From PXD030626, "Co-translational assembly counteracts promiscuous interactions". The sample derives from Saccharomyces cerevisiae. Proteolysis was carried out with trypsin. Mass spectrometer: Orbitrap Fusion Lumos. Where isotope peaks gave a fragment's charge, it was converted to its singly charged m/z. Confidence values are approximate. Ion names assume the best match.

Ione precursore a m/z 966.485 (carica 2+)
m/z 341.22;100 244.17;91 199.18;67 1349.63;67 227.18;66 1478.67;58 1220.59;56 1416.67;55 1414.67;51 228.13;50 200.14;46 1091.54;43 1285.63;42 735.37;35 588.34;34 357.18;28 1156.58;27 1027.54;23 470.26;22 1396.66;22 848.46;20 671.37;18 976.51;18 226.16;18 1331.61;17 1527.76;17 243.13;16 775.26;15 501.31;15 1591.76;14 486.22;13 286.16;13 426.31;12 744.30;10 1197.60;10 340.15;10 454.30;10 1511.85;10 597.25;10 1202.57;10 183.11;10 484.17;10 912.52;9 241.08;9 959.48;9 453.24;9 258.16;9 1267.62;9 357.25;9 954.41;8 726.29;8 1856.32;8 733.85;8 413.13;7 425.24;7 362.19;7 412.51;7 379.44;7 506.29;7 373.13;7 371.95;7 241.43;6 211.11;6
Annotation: {"y2": 244.17, "y3": 357.25, "y5": 501.31, "y6": 588.34, "y7": 735.37, "y8": 848.46, "y9": 976.51, "y10": 1091.54, "y11": 1220.59, "y12": 1349.63, "y13": 1478.67, "y14": 1591.76, "b2": 227.18, "b3": 341.22, "b4": 454.30, "b10": 1197.60, "y2-18": 226.16, "y7-64": 671.37, "y9-64": 912.52, "y9-17": 959.48, "y10-64": 1027.54, "y11-64": 1156.58, "y11-18": 1202.57, "y12-64": 1285.63, "y12-18": 1331.61, "y13-64": 1414.67, "y14-64": 1527.76, "a2": 199.18, "a4": 426.31, "LN-28 internal": 200.14, "LN internal": 228.13, "LE internal": 243.13, "NLE internal": 357.18, "EDQ internal": 373.13, "LNLE internal": 470.26, "NLEE internal": 486.22}
Interpretation: LLNLEEEDQIM[Oxidation]SGSLPK [50%]; alternatively LLNLEEEDQIM[Oxidation]SGSIPK [50%]
Precursor neutral mass: 1930.955 Da